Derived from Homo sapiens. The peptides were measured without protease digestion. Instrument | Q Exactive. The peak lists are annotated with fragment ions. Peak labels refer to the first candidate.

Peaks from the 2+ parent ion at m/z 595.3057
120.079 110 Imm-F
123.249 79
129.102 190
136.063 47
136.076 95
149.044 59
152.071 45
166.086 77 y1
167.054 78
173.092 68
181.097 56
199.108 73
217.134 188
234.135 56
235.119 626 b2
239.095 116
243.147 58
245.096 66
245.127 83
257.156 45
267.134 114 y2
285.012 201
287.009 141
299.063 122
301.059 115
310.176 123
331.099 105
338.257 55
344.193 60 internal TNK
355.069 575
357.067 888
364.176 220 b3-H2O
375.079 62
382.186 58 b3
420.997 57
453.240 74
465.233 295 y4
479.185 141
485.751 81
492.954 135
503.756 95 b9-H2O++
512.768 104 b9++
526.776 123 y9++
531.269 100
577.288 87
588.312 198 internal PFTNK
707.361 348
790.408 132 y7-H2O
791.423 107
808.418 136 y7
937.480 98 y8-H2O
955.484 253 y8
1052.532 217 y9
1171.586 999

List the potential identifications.
  HPFTNKPTTF, near certain, 99%

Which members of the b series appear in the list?
b2, b3 and b9.

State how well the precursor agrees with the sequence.
The calculated m/z is 595.3037, so the error is +3.4 ppm.

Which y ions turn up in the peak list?
y1, y2, y4, y7, y8 and y9.